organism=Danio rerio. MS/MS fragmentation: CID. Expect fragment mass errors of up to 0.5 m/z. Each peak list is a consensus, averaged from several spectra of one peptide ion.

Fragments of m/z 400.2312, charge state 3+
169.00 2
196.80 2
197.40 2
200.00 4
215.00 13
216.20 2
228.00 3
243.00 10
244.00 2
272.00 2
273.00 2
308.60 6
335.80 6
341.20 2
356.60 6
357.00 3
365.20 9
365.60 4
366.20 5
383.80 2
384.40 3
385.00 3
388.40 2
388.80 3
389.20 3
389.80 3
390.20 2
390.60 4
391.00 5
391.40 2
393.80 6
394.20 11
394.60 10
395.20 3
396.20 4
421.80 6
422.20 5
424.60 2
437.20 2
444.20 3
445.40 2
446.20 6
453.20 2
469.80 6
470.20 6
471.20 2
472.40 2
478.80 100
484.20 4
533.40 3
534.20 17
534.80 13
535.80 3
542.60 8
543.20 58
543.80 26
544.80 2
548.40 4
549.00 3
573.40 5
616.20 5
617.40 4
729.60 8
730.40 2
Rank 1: IENILSEKPR
Assignment confidence: 99%
Backbone bonds with an ion: 6 of 9; Residues whose order the peaks leave open: S6-K8, P9-R10
Peak labels: {"a2": 215.00, "b2": 243.00, "y2": 272.00, "y5^2": 308.60, "b3": 357.00, "y6^2": 365.20, "parent-18^3": 394.20, "y8^2": 478.80, "y9-18^2": 534.20, "y9^2": 543.20, "y5": 616.20}